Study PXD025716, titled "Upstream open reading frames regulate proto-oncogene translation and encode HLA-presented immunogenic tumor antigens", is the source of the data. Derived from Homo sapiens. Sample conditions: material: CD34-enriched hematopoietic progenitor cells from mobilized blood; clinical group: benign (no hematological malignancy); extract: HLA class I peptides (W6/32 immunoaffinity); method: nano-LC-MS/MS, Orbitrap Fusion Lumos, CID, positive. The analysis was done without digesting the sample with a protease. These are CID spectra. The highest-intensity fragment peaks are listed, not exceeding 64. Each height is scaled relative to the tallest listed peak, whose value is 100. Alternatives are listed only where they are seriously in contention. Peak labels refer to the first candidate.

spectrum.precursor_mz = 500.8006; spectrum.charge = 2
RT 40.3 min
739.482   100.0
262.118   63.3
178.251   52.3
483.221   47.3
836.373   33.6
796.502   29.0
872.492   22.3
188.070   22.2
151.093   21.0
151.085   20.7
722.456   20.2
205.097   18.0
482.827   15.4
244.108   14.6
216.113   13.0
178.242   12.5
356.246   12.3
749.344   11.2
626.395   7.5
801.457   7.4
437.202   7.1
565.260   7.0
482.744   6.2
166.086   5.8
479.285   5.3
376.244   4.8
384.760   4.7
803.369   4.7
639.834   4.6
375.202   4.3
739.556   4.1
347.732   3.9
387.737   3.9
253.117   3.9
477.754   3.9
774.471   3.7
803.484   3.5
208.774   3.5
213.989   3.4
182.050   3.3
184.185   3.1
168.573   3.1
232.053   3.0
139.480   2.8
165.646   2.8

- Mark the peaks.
  b_7+ = 739.482, y_2+ = 262.118, b_8+ = 796.502, y_8+ = 872.492, b_7-NH3+ = 722.456, y_1+ = 205.097, y_2-H2O+ = 244.108, b_6+ = 626.395, y_7+ = 801.457, y_3+ = 375.202

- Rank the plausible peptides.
  KAKANLIGW
Match probability: 0.99

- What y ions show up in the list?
  y1, y2, y3, y7 and y8.

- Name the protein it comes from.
  PH-interacting protein (PHIP, Q8WWQ0), residues 1813 to 1821.